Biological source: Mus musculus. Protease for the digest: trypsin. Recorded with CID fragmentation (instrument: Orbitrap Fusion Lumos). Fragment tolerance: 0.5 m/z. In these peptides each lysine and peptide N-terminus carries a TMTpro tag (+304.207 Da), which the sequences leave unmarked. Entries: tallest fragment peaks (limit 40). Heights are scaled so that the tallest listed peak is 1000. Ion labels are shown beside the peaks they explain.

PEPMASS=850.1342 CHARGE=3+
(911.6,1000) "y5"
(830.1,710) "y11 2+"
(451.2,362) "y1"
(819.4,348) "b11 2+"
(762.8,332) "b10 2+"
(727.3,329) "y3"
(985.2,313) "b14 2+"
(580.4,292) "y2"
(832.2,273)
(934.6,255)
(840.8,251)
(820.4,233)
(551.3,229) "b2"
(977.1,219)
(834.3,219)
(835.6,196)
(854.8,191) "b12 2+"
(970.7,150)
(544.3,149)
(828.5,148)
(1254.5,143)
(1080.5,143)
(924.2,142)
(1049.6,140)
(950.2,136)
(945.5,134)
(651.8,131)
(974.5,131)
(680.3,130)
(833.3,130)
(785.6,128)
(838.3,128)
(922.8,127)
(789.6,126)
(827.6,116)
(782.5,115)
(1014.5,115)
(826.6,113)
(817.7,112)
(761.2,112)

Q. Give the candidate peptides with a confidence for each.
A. FVPIQTEEM[Oxidation]ELAIFEK
Chance of being right: 99%
Other possibilities: none found

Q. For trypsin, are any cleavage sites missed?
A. Count: 0.

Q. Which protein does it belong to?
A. Band 4.1-like protein 5 (Epb41l5, Q8BGS1), residues 189 to 204.

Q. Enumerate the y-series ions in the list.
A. y1, y2, y3, y5 and y11.